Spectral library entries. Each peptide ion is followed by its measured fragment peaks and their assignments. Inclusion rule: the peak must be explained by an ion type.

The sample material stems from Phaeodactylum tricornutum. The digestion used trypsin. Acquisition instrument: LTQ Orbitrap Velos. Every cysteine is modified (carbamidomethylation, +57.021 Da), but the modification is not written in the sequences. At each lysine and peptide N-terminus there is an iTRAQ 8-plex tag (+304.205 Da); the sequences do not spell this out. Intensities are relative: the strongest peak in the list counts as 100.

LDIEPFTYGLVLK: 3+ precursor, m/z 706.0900
136.076:51 imm. Y
217.133:18 PF-CO internal
245.128:15 PF internal
305.209:9 intact tag
322.139:8 TYG internal
328.165:20 PFT-H2O internal
346.176:11 PFT internal
418.293:8 b1+
451.315:80 y1+
533.321:21 b2+
564.399:79 y2+
646.404:19 b3+
663.468:37 y3+
775.447:100 b4+
833.573:22 y5+
996.640:7 y6+
1019.567:21 b6+
1102.606:25 b7-H2O+
1120.616:16 b7+
1340.699:33 b9+
Estimated confidence: near certain

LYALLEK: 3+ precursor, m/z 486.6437
102.055:8 imm. E
136.076:25 imm. Y
199.181:8 LL-CO internal
215.139:6 LE-CO internal
227.175:3 LL internal
243.134:5 LE internal
305.209:14 intact tag
390.297:4 a1+
418.294:51 b1+
451.315:53 y1+
553.362:7 a2+
562.348:19 y2-H2O+
580.357:68 y2+
581.358:84 b2+
624.399:7 a3+
652.394:100 b3+
693.441:26 y3+
737.488:5 a4+
765.478:45 b4+
806.531:2 y4+
Estimated confidence: near certain